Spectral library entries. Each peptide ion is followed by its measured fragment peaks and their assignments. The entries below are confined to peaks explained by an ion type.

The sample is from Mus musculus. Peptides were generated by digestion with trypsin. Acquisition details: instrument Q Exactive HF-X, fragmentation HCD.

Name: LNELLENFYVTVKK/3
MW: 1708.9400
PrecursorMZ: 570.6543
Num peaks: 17
120.081 100 Imm-F
129.102 65 y1-H2O
130.087 20 y1-NH3
136.076 44 Imm-Y
147.113 26 y1
211.106 8 b2-NH3
228.135 18 b2
275.207 12 y2
340.150 10 b3-NH3
357.176 20 b3
470.258 8 b4
475.324 13 y4
574.392 17 y5
737.456 19 y6
884.515 9 y7
998.562 12 y8
1127.601 13 y9
Match confidence: 0.99

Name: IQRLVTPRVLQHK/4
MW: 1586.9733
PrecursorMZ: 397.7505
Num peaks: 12
110.072 63 Imm-H
129.102 86 y1-H2O
130.086 40 y1-NH3
147.113 42 y1
266.162 11 y2-H2O
284.171 13 y2
439.272 19 y7(2+)
489.796 16 y8(2+)
492.304 100 y12(3+)
511.334 10 b4
586.869 7 y10-H2O(2+)
652.906 11 b11(2+)
Match confidence: 0.98

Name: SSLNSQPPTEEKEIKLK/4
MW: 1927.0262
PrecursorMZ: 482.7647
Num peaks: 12
147.076 9 a2
147.113 28 y1
175.071 11 b2
260.196 15 y2
270.144 11 b3-H2O
402.198 12 b4
489.229 15 b5
598.844 11 y10-H2O(2+)
607.852 54 y10(2+)
647.369 9 y11-H2O(2+)
656.379 100 y11(2+)
711.893 9 y12-NH3(2+)
Match confidence: 0.99

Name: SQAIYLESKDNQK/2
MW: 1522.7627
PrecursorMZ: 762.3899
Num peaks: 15
129.102 83 y1-H2O
147.112 22 y1
216.098 71 b2
270.107 9 b3-NH3
287.135 100 b3
389.214 10 y3
400.219 17 b4
504.240 15 y4
562.786 8 y9(2+)
563.281 13 b5
719.358 30 y6
848.404 24 y7
961.488 33 y8
1124.558 58 y9
1237.640 14 y10
Match confidence: 0.99

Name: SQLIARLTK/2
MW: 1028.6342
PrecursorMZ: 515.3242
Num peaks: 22
84.045 31 Imm-Q-NH3
84.081 63 Imm-K-NH3
86.097 67 Imm-L/I
101.071 12 Imm-Q
112.087 5 Imm-R-NH3
129.102 83 y1-H2O
130.086 41 y1-NH3
147.113 47 y1
188.103 4 a2
198.088 5 b2-H2O
199.071 12 b2-NH3
216.098 100 b2
230.147 6 y2-H2O
248.162 6 y2
329.183 21 b3
407.781 7 y7(2+)
462.806 6 y8-H2O(2+)
463.298 9 y8-NH3(2+)
506.812 12 p-NH3(2+)
588.387 26 y5
701.468 27 y6
814.554 33 y7
Match confidence: 0.99

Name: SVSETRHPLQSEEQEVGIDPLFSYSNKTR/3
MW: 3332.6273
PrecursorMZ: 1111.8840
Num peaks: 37
258.107 5 EQ internal
501.755 5 y8(2+)
568.296 7 b10(2+)
605.339 8 y5
606.823 42 y10(2+)
660.330 12 b6
664.339 9 y11(2+)
740.851 8 b13(2+)
768.398 6 y6
797.387 29 b7
798.917 5 y14(2+)
799.426 7 y14(2+) isotope
804.884 20 b14(2+)
855.429 27 y7
860.887 8 b15-NH3(2+)
869.403 58 b15(2+)
918.938 40 b16(2+)
947.459 34 b17(2+)
995.486 5 b18-NH3(2+)
1002.504 23 y8
1003.983 16 b18(2+)
1007.521 12 b9
1052.495 11 b19-H2O(2+)
1061.500 62 b19(2+)
1106.199 20 p-NH3(3+)
1115.571 7 y9
1135.575 11 b10
1166.573 7 b21(2+)
1212.635 100 y10
1327.659 41 y11
1440.730 12 y12
1480.693 7 b13
1497.765 58 y13
1596.840 20 y14
1725.852 8 y15
1737.788 8 b15
2122.015 21 b19
Match confidence: 0.99